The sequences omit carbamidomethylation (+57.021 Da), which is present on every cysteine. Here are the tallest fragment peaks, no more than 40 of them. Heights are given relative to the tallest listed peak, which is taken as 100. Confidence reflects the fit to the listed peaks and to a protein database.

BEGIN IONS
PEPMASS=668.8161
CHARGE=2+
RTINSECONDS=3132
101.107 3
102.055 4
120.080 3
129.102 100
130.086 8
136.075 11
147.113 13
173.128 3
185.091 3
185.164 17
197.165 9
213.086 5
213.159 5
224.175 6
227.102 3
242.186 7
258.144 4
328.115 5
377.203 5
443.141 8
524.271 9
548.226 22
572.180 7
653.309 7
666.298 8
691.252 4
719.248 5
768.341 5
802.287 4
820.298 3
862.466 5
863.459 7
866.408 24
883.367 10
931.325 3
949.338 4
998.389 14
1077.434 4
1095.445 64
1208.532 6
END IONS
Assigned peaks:
- y1 +K, 147.113
- y3 +TE, 377.203
- y4 +F, 524.271
- y5 +E, 653.309
- y6 +D, 768.341
- y7 +D, 883.367
- y8 +D, 998.389
- y9 +P, 1095.445
- y9^2, 548.226
- y10 +L, 1208.532
- b2 +KL, 242.186
- y1-18, 129.102
- y1-17, 130.086
- y2-18, 258.144
- y9-18, 1077.434
- b2-18, 224.175
- a1, 101.107
- internal-PD-28, 185.091
- internal-PD, 213.086
- internal-PDD, 328.115
- internal-PDDD, 443.141
- internal-PDDDE, 572.180
- internal-PDDDEF, 719.248
- Imm-E, 102.055
- Imm-F, 120.080
Rank 1: KLPDDDEFTEK
P(correct): 99%
Modifications: none
Molecular formula: C58H89N13O23
Theoretical neutral mass: 1335.6194 Da
Intensity explained: 75%
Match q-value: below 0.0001
Protein: Guanylate cyclase (MEDL_20073, A0A8S3RGD5)
Residues: 1218-1228
Measured neutral mass: 1335.618 Da

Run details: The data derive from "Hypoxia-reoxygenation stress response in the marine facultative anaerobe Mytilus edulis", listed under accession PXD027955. The sample material stems from Mytilus edulis. Cleavage enzyme: trypsin. For these measurements the instrument was Q Exactive.